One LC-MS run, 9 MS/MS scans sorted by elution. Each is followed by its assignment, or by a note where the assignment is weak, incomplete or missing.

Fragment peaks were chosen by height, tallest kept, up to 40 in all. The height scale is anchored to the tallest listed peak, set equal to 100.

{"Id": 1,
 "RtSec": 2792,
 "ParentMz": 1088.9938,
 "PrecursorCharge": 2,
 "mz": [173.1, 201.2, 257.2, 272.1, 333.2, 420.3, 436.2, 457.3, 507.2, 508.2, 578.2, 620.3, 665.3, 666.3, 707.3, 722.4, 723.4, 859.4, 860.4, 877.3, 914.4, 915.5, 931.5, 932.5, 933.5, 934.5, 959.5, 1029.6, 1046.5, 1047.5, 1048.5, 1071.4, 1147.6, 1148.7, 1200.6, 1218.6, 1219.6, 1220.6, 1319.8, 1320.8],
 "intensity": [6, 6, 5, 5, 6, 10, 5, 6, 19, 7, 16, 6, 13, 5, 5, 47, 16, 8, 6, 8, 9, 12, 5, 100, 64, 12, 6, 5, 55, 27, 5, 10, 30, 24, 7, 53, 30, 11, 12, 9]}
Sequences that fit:
1. SLAGQYSC[+47.9847]TATNPIGSASSSAR, 40%
Peak assignments: 333.2 y(3) | 420.3 y(4) | 507.2 y(5) | 578.2 y(6) | 665.3 y(7) | 722.4 y(8) | 932.5 y(10) | 1046.5 y(11) | 1147.6 y(12) | 1218.6 y(13) | 1319.8 y(14) | 201.2 b(2) | 272.1 b(3) | 457.3 b(5) | 620.3 b(6) | 707.3 b(7) | 959.5 b(9) | 914.4 y(10)-H2O | 915.5 y(10)-NH3 | 1029.6 y(11)-NH3 | 1200.6 y(13)-H2O | 173.1 a(2) | 931.5 a(9) | 508.2 y(5) isotope | 666.3 y(7) isotope | 723.4 y(8) isotope | 933.5 y(10) isotope | 1047.5 y(11) isotope | 1148.7 y(12) isotope | 1219.6 y(13) isotope | 1320.8 y(14) isotope

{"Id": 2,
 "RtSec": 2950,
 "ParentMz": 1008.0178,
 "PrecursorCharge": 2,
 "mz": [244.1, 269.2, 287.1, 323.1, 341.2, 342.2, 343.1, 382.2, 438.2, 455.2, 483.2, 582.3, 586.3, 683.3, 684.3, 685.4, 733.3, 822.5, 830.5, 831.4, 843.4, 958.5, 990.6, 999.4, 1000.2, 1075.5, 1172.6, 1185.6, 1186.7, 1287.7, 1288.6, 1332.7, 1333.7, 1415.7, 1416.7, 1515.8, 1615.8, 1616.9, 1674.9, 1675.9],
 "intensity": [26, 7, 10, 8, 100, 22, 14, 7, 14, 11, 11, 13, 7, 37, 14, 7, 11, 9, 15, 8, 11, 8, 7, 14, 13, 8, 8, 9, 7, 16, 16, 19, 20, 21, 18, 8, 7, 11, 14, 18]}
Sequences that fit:
1. GGATLTVKDDQVFPMNPPK, 99%
Chemical formula: C89H143N23O28S; Calculated monoisotopic mass: 2014.0194 Da; Precursor error: +0.8 ppm; Protein match: Myosin-2 (MYH2, Q9UKX2); Taxon: Homo sapiens; Order taken from the database: G1-T4, T6-V7, Q11-V12, P18-K19
Peak assignments: 244.1 y(2) | 341.2 y(3) | 455.2 y(4) | 586.3 y(5) | 683.3 y(6) | 830.5 y(7) | 1172.6 y(10) | 1287.7 y(11) | 1415.7 y(12) | 1615.8 y(14) | 287.1 b(4) | 843.4 b(9) | 958.5 b(10) | 1185.6 b(12) | 1332.7 b(13) | 1674.9 b(16) | 323.1 y(3)-H2O | 438.2 y(4)-NH3 | 269.2 b(4)-H2O | 382.2 b(5)-H2O | 483.2 b(6)-H2O | 582.3 b(7)-H2O | 684.3 y(6) isotope | 831.4 y(7) isotope | 1186.7 b(12) isotope | 1288.6 y(11) isotope | 1333.7 b(13) isotope | 1416.7 y(12) isotope | 1675.9 b(16) isotope

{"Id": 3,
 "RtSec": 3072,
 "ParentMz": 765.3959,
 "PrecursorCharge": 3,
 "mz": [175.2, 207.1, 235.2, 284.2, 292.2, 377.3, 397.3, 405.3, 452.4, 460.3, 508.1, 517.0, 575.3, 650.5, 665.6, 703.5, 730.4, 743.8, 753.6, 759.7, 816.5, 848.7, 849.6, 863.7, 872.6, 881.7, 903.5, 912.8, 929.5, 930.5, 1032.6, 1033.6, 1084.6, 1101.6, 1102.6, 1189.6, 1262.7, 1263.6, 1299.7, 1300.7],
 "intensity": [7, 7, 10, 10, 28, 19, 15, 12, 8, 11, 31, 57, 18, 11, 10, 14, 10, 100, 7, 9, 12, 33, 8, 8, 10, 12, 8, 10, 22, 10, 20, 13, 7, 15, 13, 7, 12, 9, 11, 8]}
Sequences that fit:
1. YAGLKPGELPTC[+31.9898]ESLKDTIAR, 35%
Peak assignments: 175.2 y(1) | 460.3 y(4) | 575.3 y(5) | 703.5 y(6) | 816.5 y(7) | 903.5 y(8) | 452.4 y(8)++ | 1032.6 y(9) | 517.0 y(9)++ | 881.7 y(16)++ | 235.2 b(2) | 292.2 b(3) | 405.3 b(4) | 929.5 b(9) | 1262.7 b(12) | 872.6 y(16)-H2O++ | 207.1 a(2) | 377.3 a(4) | 759.7 p-H2O+++ | 930.5 b(9) isotope | 1033.6 y(9) isotope | 1263.6 b(12) isotope

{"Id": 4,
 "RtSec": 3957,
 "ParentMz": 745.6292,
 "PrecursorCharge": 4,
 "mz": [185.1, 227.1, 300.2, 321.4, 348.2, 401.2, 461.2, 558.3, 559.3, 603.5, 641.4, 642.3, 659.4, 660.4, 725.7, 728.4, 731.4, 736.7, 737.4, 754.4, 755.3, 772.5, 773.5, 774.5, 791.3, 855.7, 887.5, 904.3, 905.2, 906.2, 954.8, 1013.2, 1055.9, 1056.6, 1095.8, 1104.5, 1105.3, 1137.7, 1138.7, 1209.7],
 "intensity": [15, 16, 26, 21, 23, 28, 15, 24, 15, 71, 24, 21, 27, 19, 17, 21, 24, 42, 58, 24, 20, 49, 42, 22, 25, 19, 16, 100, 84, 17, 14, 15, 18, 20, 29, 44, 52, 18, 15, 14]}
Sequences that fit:
1. DKSNITIPSDTPEMLQ[Deamidated]AHINALQISNK, 35%
2. DKSNITIPSDTPEMLQAHIN[Deamidated]ALQISNK, 30%
3. DKSNITIPSDTPEMLQAHINALQ[Deamidated]ISNK, 20%
Protein match: Nebulin (NEB, P20929); Taxon: Homo sapiens
Peak assignments (top candidate): 348.2 y(3) | 461.2 y(4) | 773.5 y(7) | 887.5 y(8) | 1137.7 y(10) | 791.3 y(14)++ | 904.3 y(16)++ | 603.5 y(16)+++ | 1055.9 y(19)++ | 558.3 b(5) | 659.4 b(6) | 772.5 b(7) | 227.1 b(2)-NH3 | 641.4 b(6)-H2O | 754.4 b(7)-H2O | 736.7 b(20)+++ or y(20)+++ | 1104.5 y(20)++ or b(20)++ | 774.5 y(7) isotope | 1138.7 y(10) isotope

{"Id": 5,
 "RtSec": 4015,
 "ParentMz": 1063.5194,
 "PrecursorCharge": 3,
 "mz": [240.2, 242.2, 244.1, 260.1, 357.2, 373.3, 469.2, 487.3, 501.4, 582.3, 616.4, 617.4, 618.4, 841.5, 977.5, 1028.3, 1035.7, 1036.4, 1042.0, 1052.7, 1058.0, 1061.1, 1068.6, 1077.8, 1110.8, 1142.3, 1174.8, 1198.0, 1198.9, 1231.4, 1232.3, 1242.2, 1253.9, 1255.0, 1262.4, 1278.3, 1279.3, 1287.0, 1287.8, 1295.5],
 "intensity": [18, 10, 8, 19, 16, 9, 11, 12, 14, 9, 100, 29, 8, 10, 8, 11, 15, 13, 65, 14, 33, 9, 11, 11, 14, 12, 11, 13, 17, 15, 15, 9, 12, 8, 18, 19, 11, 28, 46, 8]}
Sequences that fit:
1. EKNDLQLQVQAEAEGLADAEERC[+31.9898]DQLIK, 35%
Peak assignments: 260.1 y(2) | 373.3 y(3) | 501.4 y(4) | 616.4 y(5) | 1036.4 y(8) | 1061.1 y(19)++ | 1110.8 y(20)++ | 1174.8 y(21)++ | 1231.4 y(22)++ | 1295.5 y(23)++ | 487.3 b(4) | 244.1 b(4)++ | 841.5 b(7) | 1068.6 b(9) | 242.2 y(2)-H2O | 240.2 b(2)-H2O | 469.2 b(4)-H2O | 582.3 b(5)-H2O | 977.5 b(18)++ or b(26)+++ | 617.4 y(5) isotope

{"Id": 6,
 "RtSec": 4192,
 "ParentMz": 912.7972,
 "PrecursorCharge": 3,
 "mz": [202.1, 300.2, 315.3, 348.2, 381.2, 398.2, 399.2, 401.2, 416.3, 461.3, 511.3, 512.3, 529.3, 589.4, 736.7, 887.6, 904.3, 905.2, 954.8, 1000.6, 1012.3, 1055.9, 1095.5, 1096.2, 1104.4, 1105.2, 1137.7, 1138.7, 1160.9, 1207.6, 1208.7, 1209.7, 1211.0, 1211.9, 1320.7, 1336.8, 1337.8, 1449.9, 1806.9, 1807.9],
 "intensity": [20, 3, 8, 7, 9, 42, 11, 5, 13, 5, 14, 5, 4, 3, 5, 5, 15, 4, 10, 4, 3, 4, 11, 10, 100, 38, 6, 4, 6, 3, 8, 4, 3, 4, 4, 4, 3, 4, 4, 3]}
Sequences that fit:
1. SNITIPSDTPEMLQ[Deamidated]AHINALQISNK, 55%
Peak assignments: 348.2 y(3) | 461.3 y(4) | 589.4 y(5) | 887.6 y(8) | 1000.6 y(9) | 1137.7 y(10) | 1208.7 y(11) | 904.3 y(16)++ | 954.8 y(17)++ | 1104.4 y(20)++ | 736.7 y(20)+++ | 1211.9 y(22)++ | 202.1 b(2) | 315.3 b(3) | 416.3 b(4) | 529.3 b(5) | 1320.7 y(12)-NH3 | 1095.5 y(20)-H2O++ | 398.2 b(4)-H2O | 511.3 b(5)-H2O | 1209.7 y(11) isotope

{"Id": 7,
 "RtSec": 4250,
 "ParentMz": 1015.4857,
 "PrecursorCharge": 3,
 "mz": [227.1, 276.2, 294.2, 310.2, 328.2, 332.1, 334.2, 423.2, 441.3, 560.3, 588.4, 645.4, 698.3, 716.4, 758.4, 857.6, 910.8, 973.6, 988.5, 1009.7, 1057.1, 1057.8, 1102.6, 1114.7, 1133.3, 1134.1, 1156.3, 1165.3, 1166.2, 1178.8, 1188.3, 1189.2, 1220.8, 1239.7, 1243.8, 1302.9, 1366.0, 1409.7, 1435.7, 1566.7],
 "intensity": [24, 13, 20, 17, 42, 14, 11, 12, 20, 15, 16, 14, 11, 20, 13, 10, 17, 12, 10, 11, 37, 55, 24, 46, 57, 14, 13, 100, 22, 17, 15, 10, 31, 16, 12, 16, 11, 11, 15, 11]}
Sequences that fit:
1. PETLFQPSFIGMESAGIHETTYNSIM[Oxidation]K, 90%
Chemical formula: C135H206N32O44S2; Calculated monoisotopic mass: 3043.4307 Da; Precursor error: +1.5 ppm; Order taken from the database: P1-E2, P7-A15, G16-I17, T20-I25, M26-K27
Peak assignments: 294.2 y(2) | 973.6 y(8) | 1102.6 y(9) | 1239.7 y(10) | 1409.7 y(12) | 1165.3 y(21)++ | 1302.9 y(23)++ | 227.1 b(2) | 328.2 b(3) | 441.3 b(4) | 588.4 b(5) | 716.4 b(6) | 276.2 y(2)-H2O | 1156.3 y(21)-H2O++ | 310.2 b(3)-H2O | 423.2 b(4)-H2O | 698.3 b(6)-H2O | 560.3 a(5) or y(15)-H2O+++ | 1009.7 p-H2O+++

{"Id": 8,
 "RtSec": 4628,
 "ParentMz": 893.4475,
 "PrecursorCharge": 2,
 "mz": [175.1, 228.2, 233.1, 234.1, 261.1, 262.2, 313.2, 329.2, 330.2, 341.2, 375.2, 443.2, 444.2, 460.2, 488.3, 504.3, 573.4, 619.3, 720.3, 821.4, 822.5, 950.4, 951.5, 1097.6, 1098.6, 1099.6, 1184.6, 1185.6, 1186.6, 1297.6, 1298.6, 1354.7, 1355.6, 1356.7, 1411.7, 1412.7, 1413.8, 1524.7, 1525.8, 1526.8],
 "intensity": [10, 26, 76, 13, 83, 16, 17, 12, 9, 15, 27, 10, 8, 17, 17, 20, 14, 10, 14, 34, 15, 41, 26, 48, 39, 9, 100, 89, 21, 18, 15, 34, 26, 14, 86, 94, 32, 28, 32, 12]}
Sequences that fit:
1. LFIGGLSFETTDESLR at M+1, 35%
Peak assignments: 175.1 y(1) | 375.2 y(3) | 504.3 y(4) | 619.3 y(5) | 720.3 y(6) | 821.4 y(7) | 950.4 y(8) | 1097.6 y(9) | 1184.6 y(10) | 1297.6 y(11) | 1354.7 y(12) | 1411.7 y(13) | 1524.7 y(14) | 261.1 b(2) | 488.3 b(5) | 233.1 a(2) | 573.4 a(6) | 822.5 y(7) isotope | 951.5 y(8) isotope | 1098.6 y(9) isotope | 1185.6 y(10) isotope | 1298.6 y(11) isotope | 1355.6 y(12) isotope | 1412.7 y(13) isotope | 1525.8 y(14) isotope

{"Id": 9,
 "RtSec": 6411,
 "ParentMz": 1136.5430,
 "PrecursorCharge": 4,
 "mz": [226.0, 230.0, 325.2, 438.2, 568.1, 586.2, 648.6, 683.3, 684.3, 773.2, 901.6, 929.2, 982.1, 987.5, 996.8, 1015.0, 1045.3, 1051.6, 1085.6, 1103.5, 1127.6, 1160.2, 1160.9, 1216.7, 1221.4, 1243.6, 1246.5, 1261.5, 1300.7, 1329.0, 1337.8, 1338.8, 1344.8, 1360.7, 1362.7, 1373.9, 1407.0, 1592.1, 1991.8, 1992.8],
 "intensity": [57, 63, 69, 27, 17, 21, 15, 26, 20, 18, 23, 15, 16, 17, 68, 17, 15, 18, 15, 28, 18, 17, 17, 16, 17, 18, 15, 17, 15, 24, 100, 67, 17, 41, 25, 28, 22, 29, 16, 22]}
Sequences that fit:
1. EAM[Oxidation]QQADDWLGVPQVIAPEEIVDPNVDEHSVMTYLSQFPK at M+1, 55%
Peak assignments: 1300.7 y(11) | 1991.8 y(17) | 996.8 y(17)++ | 1337.8 y(23)++ | 1592.1 y(28)++ | 1261.5 b(11) | 1360.7 b(12) | 226.0 y(2)-H2O | 586.2 b(5)-H2O | 773.2 b(7)-NH3 | 1243.6 b(11)-H2O | 1103.5 y(19)++ or b(20)-H2O++ | 1160.2 y(20)++ or b(21)-H2O++ | 1329.0 y(23)-H2O++ or y(23)-NH3++ | 1992.8 y(17) isotope

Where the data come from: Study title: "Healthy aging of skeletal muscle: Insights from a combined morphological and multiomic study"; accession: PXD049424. The material is from Homo sapiens. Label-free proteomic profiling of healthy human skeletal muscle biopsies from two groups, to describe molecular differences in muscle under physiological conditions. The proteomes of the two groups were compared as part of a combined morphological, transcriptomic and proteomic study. Cryosections lysed in SDS buffer with sonication, reduced (TCEP), alkylated (IAA), S-Trap trypsin digestion; nano-LC C18 120 min gradient, DIA acquisition on Orbitrap with iRT standards; MaxQuant library-based LFQ. Conditions of this sample: material: skeletal muscle biopsy; clinical group: healthy (no neuromuscular disorder); extract: whole tissue protein lysate, tryptic digest. Digestion protease: trypsin. For these measurements the instrument was Orbitrap Fusion Lumos and fragmentation was done by HCD. Low-resolution MS/MS; allow 0.5 m/z on fragment masses.